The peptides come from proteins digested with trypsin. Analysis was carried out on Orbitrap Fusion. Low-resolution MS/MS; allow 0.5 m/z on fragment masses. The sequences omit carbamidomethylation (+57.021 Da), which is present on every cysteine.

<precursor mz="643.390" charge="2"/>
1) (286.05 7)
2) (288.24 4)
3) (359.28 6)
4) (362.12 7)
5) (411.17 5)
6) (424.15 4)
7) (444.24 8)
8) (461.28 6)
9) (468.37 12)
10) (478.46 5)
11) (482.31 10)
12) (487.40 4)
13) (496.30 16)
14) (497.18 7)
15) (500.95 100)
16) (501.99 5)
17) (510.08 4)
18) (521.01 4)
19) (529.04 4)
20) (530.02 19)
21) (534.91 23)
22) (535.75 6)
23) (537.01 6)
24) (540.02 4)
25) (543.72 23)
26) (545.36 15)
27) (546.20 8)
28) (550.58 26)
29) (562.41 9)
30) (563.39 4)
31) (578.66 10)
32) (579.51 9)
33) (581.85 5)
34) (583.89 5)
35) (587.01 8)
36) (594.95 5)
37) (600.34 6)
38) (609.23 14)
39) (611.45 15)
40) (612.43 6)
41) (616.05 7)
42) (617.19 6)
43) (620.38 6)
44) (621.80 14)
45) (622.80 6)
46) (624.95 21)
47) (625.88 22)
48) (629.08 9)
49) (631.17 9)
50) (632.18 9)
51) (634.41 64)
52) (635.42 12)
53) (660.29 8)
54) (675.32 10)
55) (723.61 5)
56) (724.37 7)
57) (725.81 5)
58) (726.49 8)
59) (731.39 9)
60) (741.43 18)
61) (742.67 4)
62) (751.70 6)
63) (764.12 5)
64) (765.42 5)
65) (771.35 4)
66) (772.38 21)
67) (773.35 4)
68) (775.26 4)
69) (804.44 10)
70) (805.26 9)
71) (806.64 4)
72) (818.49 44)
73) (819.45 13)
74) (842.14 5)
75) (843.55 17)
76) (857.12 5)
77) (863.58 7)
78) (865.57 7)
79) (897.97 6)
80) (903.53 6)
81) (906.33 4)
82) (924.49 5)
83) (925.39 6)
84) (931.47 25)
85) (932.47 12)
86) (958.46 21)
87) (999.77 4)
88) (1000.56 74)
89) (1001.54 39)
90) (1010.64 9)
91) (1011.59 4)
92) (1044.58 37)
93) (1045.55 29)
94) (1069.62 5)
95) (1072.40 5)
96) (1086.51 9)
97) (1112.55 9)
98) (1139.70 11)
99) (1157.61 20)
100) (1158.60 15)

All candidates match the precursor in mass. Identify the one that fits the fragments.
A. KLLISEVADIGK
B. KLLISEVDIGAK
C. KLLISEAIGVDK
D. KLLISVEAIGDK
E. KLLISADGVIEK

Final answer: E, KLLISADGVIEK. Matched b and y ions by option: 8 for A, 10 for B, 9 for C, 9 for D and 13 for E.

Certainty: 0.99
What each peak is:
ion	m/z
prec-H2O 2+	634.41
y8	818.49
y10	1044.58
y10 isotope	1045.55
y9	931.47
y11	1157.61
b7	741.43
y5	545.36
y11 isotope	1158.60
y8 isotope	819.45
b4	468.37
y9 isotope	932.47
b11	1139.70
y7	731.39
b10	1010.64
y6	660.29
b7-NH3	724.37
b10 isotope	1011.59